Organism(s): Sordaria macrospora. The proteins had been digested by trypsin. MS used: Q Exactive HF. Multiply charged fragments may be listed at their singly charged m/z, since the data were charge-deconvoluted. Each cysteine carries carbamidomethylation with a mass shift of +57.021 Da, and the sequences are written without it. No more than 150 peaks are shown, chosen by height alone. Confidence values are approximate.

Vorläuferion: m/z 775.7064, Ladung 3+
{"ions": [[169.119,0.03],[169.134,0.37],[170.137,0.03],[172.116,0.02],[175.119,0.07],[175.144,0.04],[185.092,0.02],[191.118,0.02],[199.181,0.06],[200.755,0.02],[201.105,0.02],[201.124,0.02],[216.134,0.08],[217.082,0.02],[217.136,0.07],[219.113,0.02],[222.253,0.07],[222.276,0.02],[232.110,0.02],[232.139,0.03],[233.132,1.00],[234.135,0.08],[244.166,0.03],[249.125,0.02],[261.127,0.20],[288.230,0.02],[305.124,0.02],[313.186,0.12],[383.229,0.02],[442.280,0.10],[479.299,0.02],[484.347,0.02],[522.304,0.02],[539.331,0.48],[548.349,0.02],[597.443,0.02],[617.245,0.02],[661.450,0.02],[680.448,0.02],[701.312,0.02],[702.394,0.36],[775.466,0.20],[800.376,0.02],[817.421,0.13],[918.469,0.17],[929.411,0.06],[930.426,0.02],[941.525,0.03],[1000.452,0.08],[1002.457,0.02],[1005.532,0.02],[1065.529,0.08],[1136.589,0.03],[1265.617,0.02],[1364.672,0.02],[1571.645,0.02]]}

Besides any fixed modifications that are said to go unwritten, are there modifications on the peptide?
Yes, oxidation on M1.

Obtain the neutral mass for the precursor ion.
2324.097 Da = 3 × (m/z − 1.00728).

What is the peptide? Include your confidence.
M[Oxidation]IPSKPMCVEAFTDYPPLGR (confident, 98%)

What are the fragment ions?
175.119 → y1
232.139 → y2
442.280 → y4
539.331 → y5
702.394 → y6
817.421 → y7
918.469 → y8
1065.529 → y9
1136.589 → y10
1265.617 → y11
1364.672 → y12
261.127 → b2
522.304 → y5-17
233.132 → a2
185.092 → internal-PS
191.118 → internal-AF-28
216.134 → internal-SK
217.082 → internal-TD
219.113 → internal-AF
249.125 → internal-FT
313.186 → internal-PSK
617.245 → internal-PMCVE
701.312 → internal-PSKPMC
234.135 → a2 13C

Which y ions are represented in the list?
y1, y2, y4, y5, y6, y7, y8, y9, y10, y11 and y12.

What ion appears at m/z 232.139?
m/z: 232.139 | Ion: y2 | Description: the last 2 residues (GR), charge 1+